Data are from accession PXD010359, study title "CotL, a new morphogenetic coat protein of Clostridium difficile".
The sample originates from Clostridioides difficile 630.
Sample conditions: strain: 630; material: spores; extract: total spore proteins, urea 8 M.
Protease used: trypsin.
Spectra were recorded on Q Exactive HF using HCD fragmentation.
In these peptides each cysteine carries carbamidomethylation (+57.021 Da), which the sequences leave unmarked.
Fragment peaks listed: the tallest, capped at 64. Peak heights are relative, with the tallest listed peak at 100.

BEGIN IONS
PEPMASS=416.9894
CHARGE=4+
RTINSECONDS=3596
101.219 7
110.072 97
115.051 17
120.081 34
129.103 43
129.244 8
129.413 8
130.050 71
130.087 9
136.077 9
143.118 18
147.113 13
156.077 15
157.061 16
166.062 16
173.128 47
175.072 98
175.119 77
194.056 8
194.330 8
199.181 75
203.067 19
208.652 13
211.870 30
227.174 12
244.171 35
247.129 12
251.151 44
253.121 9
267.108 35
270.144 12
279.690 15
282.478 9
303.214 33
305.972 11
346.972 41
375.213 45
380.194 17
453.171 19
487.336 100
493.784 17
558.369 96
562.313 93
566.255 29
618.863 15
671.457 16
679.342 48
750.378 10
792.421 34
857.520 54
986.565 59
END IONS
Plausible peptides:
1. DSIIIHEGELAALKR, probability 99%
Modifications: none; Chemical formula: C73H125N21O23; Precursor error: +1.7 ppm; Explained intensity: 65%; Backbone bonds with an ion: 11 of 14; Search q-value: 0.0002; Source protein: Translation initiation factor IF-2 (infB, Q18BH4); Order not fixed by the main ion series: D1-S2, G8-E9
Fragment assignments: 487.336 [y4]; 175.072 [a2]; 110.072 [imm(H)]; 558.369 [y5]; 562.313 [y10 2+]; 175.119 [y1]; 199.181 [internal II-CO]; 986.565 [y9]; 857.520 [y8]; 375.213 [y10 3+]; 251.151 [internal IH]; 267.108 [internal HE]; 244.171 [y4 2+]; 303.214 [y2]; 203.067 [b2]; 453.171 [internal HEGE]; 493.784 [y9 2+]; 380.194 [internal IHE]; 671.457 [y6]; 279.690 [y5 2+]; 618.863 [y11 2+]; 208.652 [y3 2+]; 227.174 [internal II]